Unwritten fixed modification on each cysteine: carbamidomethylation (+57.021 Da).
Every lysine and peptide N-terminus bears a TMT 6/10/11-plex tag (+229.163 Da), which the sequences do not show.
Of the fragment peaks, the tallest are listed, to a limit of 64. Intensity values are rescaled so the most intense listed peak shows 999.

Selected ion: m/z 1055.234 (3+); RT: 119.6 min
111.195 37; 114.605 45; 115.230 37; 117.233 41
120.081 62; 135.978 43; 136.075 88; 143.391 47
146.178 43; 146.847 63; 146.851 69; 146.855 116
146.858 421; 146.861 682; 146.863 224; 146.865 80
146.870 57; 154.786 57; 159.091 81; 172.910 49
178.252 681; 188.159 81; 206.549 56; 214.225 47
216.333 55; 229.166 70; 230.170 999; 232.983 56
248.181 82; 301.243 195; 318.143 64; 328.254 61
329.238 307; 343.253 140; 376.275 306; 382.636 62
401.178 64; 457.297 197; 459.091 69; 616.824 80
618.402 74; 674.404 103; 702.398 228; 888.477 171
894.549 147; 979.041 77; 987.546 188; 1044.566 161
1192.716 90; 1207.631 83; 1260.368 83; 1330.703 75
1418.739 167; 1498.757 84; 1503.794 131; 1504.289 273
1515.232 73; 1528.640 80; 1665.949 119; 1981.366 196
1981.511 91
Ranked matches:
* VQSGTWVGYQYPGYRGLQYLLEK [near certain]
Modified residues: only the fixed ones
Elemental formula: C143[13C]8H225N33[15N]2O39
Calculated mass: 3162.6908 Da
Intensity explained: 43%
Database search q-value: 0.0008
Order taken from the database: S3-T5, Q10-Y11, P12-R15, G16-Q18, Y19-L20, L21-E22
Fragment matches:
230.170 intact tag
329.238 b(1)
376.275 y(1)
702.398 b(5)
457.297 b(2)
301.243 a(1)
987.546 b(7)
888.477 b(6)
1044.566 b(8)
894.549 y(5)
1665.949 y(12)
674.404 a(5)
1192.716 y(8)
136.075 immonium Y
1498.757 b(11)
1207.631 b(9)
159.091 immonium W
979.041 y(14)^2
618.402 y(3)
318.143 internal-YPG

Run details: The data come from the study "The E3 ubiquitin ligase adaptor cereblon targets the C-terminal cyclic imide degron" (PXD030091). The study covers Homo sapiens and Bos taurus. Conditions of this sample: material: eye lens; extract: tryptic peptides, high-pH reversed-phase fraction; fraction: 4. Proteins were proteolysed with trypsin. Acquisition details: instrument Orbitrap Fusion Lumos, fragmentation HCD.